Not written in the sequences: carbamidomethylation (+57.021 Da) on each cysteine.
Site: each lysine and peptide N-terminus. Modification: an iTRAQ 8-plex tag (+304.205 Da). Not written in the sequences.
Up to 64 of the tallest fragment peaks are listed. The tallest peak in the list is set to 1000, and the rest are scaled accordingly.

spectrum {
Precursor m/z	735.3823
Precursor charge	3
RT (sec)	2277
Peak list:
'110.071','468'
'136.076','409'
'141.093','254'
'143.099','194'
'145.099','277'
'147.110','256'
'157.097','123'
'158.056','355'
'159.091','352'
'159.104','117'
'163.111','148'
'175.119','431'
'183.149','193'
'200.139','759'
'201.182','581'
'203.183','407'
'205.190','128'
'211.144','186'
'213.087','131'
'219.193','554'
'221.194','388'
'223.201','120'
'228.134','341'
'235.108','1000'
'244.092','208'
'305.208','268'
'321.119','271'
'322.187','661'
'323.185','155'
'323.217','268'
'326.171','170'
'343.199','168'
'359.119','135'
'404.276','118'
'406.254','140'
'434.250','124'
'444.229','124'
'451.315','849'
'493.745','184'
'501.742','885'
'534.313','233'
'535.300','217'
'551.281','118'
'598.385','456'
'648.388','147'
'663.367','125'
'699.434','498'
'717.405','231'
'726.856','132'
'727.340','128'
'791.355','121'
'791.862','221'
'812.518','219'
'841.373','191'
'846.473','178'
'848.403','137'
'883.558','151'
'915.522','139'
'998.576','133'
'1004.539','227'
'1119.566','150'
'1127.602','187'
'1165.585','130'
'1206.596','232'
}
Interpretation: ETQAH[Oxidation]DVVNEYFK (75%); another sequence or form (25%)
Peak assignments: 110.071: immonium H | 136.076: immonium Y | 406.254: a1 | 434.250: b1 | 444.229: b5++ | 451.315: y1 | 501.742: b6++ | 535.300: b2 | 551.281: b7++ | 598.385: y2 | 663.367: b3 | 1004.539: y5

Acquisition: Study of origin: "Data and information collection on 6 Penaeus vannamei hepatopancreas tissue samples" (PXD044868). Sample: Penaeus vannamei. The peptides come from proteins digested with trypsin. The instrument in this experiment was Q Exactive HF.